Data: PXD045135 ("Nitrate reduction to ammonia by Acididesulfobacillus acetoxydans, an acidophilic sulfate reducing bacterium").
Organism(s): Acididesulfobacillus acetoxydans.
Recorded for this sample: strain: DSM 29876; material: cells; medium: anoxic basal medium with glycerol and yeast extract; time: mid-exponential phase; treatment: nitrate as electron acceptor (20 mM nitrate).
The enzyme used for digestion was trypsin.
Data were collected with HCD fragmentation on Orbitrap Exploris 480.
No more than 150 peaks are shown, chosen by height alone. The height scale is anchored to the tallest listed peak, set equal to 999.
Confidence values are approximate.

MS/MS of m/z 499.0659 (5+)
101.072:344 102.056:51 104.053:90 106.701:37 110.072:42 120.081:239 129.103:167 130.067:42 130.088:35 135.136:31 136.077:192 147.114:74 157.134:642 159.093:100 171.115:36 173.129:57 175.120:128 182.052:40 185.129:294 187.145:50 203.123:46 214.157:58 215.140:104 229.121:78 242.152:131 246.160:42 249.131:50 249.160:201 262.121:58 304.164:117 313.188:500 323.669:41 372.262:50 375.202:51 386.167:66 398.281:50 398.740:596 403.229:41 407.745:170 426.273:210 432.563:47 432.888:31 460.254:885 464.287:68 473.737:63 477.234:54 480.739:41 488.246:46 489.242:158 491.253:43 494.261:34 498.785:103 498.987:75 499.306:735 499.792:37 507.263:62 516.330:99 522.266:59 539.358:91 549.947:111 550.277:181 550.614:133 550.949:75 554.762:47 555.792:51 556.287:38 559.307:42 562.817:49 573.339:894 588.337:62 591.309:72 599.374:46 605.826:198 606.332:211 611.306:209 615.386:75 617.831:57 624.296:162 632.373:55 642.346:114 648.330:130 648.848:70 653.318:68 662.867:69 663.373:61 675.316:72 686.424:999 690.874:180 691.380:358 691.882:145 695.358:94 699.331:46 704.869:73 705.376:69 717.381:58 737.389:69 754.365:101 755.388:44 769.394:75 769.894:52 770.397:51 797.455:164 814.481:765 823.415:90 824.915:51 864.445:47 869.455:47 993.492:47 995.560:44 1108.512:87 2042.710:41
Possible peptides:
1) AIDKDVLAQEINAHVVEGREER | probable
Formula: C105H175N33O37 | Calculated mass: 2490.2827 Da | Precursor mass error: +4.2 ppm | Explained intensity: 19% | Bonds covered: 10 of 21 | Protein's organism: Acididesulfobacillus acetoxydans | Observed mass: 2490.293 Da
Fragment matches: 175.120 y1, 304.164 y2, 323.669 y5++, 555.792 y9++, 591.309 y10++, 648.330 y11++, 704.869 y12++, 769.394 y13++, 185.129 b2, 642.346 b6, 691.380 b13++, 824.915 y14-NH3++, 157.134 a2, 101.072 immonium Q, 102.056 immonium E, 110.072 immonium H, 691.882 b13++ 13C, 705.376 y12++ 13C, 769.894 y13++ 13C, 770.397 y13++ 13C2
Likely interfering peptide: ALQILGVER, charge 2, m/z 499.81; its peaks: 313.188 b3, 403.229 y3, 426.273 b4, 460.254 y4, 539.358 b5, 573.339 y5, 686.424 y6, 814.481 y7